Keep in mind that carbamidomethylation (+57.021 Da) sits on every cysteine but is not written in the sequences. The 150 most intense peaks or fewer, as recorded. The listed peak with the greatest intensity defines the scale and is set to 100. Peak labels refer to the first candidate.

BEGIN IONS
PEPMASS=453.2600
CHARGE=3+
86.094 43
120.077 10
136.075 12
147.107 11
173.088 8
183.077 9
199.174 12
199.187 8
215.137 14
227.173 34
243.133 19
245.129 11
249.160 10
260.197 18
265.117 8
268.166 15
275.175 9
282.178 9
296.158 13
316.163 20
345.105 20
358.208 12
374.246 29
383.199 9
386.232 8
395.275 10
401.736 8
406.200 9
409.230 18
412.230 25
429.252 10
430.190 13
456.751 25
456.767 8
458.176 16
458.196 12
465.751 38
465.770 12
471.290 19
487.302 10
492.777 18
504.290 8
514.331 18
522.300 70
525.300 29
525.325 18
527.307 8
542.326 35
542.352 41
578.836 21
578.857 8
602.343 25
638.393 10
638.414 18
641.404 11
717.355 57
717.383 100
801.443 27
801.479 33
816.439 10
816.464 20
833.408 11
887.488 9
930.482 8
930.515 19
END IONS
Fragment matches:
ion	m/z
y2 +LK	260.197
y5 +DNL	602.343
y6 +D	717.383
y7 +V	816.439
y8 +A	887.488
y9^2 +P	492.777
b2 +LL	227.173
b3 +F	374.246
b4 +P	471.290
b5 +A	542.326
b6 +V	641.404
int(PAV)	268.166
int(DDN)	345.105
int(LFPA)	429.252
L/I immonium	86.094
Top hit: LLFPAVDDNLLK
Estimated probability: 99%
Mods: none | Mass error: -5.2 ppm | Explained intensity: 32% | From protein: DNA topoisomerase 2-beta (TOP2B, Q02880) | Neutral mass: 1356.758 Da

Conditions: Sample from Homo sapiens. Conditions of this sample: material: induced pluripotent stem cells; strain: 32R1-P32. Protein digestion was performed with trypsin. Instrument: TripleTOF 5600.